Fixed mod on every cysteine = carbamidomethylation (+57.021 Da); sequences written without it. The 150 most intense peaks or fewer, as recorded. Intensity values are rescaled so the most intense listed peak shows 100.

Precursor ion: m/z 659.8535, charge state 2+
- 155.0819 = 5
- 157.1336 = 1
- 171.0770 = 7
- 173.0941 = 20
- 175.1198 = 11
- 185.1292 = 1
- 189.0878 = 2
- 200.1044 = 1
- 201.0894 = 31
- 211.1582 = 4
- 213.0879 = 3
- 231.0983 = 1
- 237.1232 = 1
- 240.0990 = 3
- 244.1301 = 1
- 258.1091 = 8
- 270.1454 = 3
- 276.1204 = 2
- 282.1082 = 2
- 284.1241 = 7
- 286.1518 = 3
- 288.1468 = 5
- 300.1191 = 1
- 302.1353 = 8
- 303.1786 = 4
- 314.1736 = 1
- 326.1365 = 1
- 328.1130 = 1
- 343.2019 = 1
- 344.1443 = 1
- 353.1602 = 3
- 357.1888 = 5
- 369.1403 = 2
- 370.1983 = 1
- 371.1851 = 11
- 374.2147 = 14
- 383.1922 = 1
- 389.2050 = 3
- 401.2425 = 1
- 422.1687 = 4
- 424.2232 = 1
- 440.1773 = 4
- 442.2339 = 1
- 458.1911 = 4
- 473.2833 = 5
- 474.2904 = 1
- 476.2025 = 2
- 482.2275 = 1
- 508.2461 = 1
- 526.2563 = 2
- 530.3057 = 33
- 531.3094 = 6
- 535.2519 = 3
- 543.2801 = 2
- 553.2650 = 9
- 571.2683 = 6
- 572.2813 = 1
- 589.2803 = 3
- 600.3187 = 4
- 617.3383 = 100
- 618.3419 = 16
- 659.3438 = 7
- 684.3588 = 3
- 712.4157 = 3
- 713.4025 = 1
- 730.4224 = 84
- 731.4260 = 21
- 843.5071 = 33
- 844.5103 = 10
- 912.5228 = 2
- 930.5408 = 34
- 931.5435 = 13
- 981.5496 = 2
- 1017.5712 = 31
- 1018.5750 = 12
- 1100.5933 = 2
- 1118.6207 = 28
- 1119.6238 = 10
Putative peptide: AETSSLISGVAQR
Confidence: very strong, 99%
Next best: none close
Theoretical neutral mass: 1317.6888 Da
Mass error: +2.7 ppm
Bonds covered: 11 of 12
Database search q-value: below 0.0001
Source protein: ATP synthase subunit delta (atpH, Q57B85)
Measured neutral mass: 1317.692 Da
Order not shown by the fragments: A1-E2
Annotated peaks:
171.0770,int(TS-H2O)
173.0941,a2
175.1198,y1
189.0878,int(TS)
200.1044,int(AQ)
201.0894,b2
213.0879,int(ET-H2O)
231.0983,int(ET)
244.1301,int(SGV)
258.1091,int(TSS-H2O)
276.1204,int(TSS)
284.1241,b3-H2O
286.1518,y2-NH3
302.1353,b3
303.1786,y2
357.1888,y3-NH3
374.2147,y3
389.2050,int(TSSL)
401.2425,int(SSLI)
458.1911,b5-H2O
473.2833,y4
474.2904,y4 iso1
476.2025,b5
530.3057,y5
531.3094,y5 iso1
571.2683,b6-H2O
589.2803,b6
617.3383,y6
618.3419,y6 iso1
684.3588,b7-H2O
712.4157,y7-H2O
713.4025,y7-NH3
730.4224,y7
731.4260,y7 iso1
843.5071,y8
844.5103,y8 iso1
912.5228,y9-H2O
930.5408,y9
931.5435,y9 iso1
1017.5712,y10
1018.5750,y10 iso1
1118.6207,y11
1119.6238,y11 iso1

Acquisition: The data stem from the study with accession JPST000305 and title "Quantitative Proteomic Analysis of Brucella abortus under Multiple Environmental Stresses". The sample derives from Brucella abortus. Recorded for this sample: strain: 104-M; material: cells. Protease for the digest: trypsin. These spectra were measured on Q Exactive.